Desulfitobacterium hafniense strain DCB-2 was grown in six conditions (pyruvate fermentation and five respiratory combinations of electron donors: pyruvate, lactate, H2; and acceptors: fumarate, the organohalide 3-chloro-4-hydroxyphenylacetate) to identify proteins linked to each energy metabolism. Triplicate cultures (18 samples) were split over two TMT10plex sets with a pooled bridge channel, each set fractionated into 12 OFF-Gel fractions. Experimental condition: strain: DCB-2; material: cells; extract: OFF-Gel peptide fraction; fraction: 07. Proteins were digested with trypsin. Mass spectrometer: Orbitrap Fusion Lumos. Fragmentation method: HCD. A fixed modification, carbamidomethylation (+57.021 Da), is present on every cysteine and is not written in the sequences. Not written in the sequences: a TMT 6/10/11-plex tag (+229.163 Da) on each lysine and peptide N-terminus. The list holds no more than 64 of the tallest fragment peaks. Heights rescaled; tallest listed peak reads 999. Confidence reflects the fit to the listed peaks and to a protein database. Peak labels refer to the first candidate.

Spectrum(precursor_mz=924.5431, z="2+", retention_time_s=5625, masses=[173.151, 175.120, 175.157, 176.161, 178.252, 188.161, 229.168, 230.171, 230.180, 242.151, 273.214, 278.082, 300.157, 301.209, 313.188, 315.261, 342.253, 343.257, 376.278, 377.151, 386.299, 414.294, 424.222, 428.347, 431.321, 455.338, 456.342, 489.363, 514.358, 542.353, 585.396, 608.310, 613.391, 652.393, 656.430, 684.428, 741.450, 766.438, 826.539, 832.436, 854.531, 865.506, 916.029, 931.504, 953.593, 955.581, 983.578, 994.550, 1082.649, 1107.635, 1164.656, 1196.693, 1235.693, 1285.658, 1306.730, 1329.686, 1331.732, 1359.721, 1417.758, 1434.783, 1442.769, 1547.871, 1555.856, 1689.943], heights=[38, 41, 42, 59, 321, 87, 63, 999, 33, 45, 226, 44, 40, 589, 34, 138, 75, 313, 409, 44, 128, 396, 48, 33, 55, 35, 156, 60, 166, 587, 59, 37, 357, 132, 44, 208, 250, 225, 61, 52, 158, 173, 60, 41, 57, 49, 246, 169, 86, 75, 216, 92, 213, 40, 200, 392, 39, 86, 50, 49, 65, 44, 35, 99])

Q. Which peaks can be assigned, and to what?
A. tag ion (230.171), LQ internal (242.151), a1 (273.214), NM(diox) internal (278.082), GLE internal (300.157), b1 (301.209), LQA internal (313.188), y1 (376.278), VNM(diox) internal (377.151), a2 (386.299), b2 (414.294), y2 (489.363), a3 (514.358), b3 (542.353), a4 (585.396), b4 (613.391), y3 (652.393), a5 (656.430), b5 (684.428), b6 (741.450), y4 (766.438), a7 (826.539), b7 (854.531), y5 (865.506), parent-NH3++ (916.029), a8 (955.581), b8 (983.578), y6 (994.550), b9 (1082.649), y7 (1107.635), y8 (1164.656), b10 (1196.693), y9 (1235.693), y10 (1306.730), a11 (1331.732), b11 (1359.721), y11-NH3 (1417.758), y11 (1434.783), y12 (1547.871)

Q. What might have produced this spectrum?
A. ALQAAGLEVNM(diox)IK 90%

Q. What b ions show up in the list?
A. b1, b2, b3, b4, b5, b6, b7, b8, b9, b10 and b11.

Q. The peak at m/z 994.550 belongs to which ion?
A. m/z 994.550 is assigned as y6, that is, the last 6 residues (EVNMIK), charge 1+.